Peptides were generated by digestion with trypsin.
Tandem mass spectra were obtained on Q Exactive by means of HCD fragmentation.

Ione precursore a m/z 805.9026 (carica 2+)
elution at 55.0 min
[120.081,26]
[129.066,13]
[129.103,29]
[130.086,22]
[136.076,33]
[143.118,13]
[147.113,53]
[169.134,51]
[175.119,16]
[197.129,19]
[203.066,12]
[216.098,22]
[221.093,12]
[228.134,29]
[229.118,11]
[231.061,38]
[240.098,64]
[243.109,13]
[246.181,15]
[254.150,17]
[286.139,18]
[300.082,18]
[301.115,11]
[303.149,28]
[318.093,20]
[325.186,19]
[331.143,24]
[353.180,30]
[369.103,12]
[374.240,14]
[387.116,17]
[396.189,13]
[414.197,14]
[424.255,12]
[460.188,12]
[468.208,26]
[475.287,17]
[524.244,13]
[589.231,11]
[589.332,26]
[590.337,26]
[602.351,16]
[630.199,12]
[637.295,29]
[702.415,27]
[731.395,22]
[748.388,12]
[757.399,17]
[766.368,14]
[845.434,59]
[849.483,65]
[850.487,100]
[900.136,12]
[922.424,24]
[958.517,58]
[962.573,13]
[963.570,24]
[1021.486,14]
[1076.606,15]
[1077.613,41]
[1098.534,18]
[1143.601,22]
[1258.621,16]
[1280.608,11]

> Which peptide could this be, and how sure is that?
(pyro)-QQLDGQLNENELVK (99%)

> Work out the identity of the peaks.
* 129.10 = y1-18
* 130.09 = y1-17
* 147.11 = y1
* 240.10 = b2
* 246.18 = y2
* 286.14 = int LDG
* 301.12 = int DGQ
* 325.19 = a3
* 353.18 = b3
* 414.20 = int QLDG
* 468.21 = b4
* 602.35 = y5
* 731.40 = y6
* 766.37 = b7
* 845.43 = y7
* 958.52 = y8
* 1143.60 = y10
* 1258.62 = y11
Probable co-eluting peptide: DDSSQNIFLNTNLK (2+, m/z 804.90): b2 231.06, b3 318.09, y3 374.24, y4 475.29, y5 589.33, y6 702.42, y7 849.48, y9 1076.61